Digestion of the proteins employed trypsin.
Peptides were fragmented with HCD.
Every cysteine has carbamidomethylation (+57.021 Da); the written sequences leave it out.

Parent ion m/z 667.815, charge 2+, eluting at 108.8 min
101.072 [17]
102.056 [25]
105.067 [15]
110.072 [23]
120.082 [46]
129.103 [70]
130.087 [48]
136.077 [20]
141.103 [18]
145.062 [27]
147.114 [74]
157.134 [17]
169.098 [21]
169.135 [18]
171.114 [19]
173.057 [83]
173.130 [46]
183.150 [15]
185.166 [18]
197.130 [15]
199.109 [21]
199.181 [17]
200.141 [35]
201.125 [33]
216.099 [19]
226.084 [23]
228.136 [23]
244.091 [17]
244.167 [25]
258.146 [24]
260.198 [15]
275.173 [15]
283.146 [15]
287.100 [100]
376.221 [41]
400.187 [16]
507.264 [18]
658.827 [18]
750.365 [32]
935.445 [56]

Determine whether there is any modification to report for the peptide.
Yes. Reportable: carbamylation on the N-terminus.

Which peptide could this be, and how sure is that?
1) (carb)-ENLGQGWMTQK - very high, 99%

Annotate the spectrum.
287.100	b2+
173.057	b1+
147.114	y1+
129.103	y1-H2O+
935.445	y8+
130.087	y1-NH3+
376.221	y3+
200.141	int. NL-CO
750.365	y6+
145.062	a1+
102.056	immonium E
258.146	y2-NH3+
228.136	int. NL
171.114	int. LG
507.264	y4+
101.072	immonium Q
400.187	b3+
275.173	y2+

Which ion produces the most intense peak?
m/z 287.100, ion b2+, the first 2 residues (EN), charge 1+.

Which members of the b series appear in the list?
b1, b2 and b3.

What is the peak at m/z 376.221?
m/z 376.221 represents y3+, namely the last 3 residues (TQK), charge 1+.

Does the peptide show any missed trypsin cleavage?
There are none.